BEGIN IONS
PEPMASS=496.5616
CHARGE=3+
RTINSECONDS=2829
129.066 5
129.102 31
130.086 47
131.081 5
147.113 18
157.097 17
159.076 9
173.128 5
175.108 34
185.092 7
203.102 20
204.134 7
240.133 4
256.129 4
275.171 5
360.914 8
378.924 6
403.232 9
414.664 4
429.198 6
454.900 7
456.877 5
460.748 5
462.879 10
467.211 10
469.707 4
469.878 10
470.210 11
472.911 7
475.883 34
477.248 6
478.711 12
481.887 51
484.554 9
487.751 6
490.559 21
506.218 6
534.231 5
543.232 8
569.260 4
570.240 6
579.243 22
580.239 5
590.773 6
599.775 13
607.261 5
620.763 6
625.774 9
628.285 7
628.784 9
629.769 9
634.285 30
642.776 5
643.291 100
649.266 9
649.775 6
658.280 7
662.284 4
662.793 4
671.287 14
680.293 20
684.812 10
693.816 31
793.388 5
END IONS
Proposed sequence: no peptide assigned
Neutral mass: 1486.663 Da

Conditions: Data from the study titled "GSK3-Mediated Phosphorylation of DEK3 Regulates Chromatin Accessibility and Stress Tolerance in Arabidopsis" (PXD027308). The origin of the sample is Arabidopsis thaliana. Sample details: material: seedling nuclei; time: 10 days old; genotype: DEK3-GFP wild type; treatment: GFP immunoprecipitation; extract: anti-GFP pull-down of cross-linked nuclear extract. The sample was digested using trypsin. Precursors were fragmented using HCD; instrument: Q Exactive.